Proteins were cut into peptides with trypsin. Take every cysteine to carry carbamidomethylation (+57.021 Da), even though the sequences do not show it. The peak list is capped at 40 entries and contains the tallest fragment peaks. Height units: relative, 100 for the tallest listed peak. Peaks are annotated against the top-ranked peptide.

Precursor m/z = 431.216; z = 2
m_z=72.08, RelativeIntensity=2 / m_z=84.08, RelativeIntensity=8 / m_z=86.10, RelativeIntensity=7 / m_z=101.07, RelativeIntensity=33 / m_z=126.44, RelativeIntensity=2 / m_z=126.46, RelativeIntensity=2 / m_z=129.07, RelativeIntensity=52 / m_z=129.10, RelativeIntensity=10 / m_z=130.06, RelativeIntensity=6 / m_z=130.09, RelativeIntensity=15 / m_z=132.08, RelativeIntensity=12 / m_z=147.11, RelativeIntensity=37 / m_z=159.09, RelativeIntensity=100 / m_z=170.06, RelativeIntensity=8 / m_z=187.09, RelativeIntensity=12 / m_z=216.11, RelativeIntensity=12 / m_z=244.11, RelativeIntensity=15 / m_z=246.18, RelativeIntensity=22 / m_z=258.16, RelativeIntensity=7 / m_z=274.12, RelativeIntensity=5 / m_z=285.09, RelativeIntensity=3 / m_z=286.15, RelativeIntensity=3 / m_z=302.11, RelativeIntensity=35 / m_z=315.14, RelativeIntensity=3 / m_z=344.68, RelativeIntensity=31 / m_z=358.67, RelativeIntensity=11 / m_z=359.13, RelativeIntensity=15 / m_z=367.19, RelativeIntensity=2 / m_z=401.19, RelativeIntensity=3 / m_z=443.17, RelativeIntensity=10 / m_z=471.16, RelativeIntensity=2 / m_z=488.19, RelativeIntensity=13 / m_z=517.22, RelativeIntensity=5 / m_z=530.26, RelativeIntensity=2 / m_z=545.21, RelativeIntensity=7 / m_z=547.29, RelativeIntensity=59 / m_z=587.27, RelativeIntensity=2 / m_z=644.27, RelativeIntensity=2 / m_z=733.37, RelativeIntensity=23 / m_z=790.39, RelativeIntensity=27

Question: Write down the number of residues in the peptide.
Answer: It has 7 residues.

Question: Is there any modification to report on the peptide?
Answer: No, nothing to report.

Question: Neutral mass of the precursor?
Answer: Applying (m/z − 1.00728) × 2 yields 860.417 Da.

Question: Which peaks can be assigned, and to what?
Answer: 147.11 y1 +K, 246.18 y2 +V, 547.29 y4 +DW, 733.37 y5 +W, 367.19 y5++, 790.39 y6 +G, 129.07 b2 +AG, 315.14 b3 +W, 129.10 y1-H2O, 130.09 y1-NH3, 530.26 y4-NH3, 358.67 y5-NH3++, 101.07 a2, 216.11 internal GW-CO, 244.11 internal GW, 258.16 internal WV-CO, 274.12 internal WD-CO, 286.15 internal WV, 302.11 internal WD, 359.13 internal GWD, 488.19 internal WDW, 545.21 internal GWDW, 72.08 Imm-V, 84.08 Imm-K-NH3, 159.09 Imm-W

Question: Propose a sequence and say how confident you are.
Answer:
1. AGWDWVK (99%)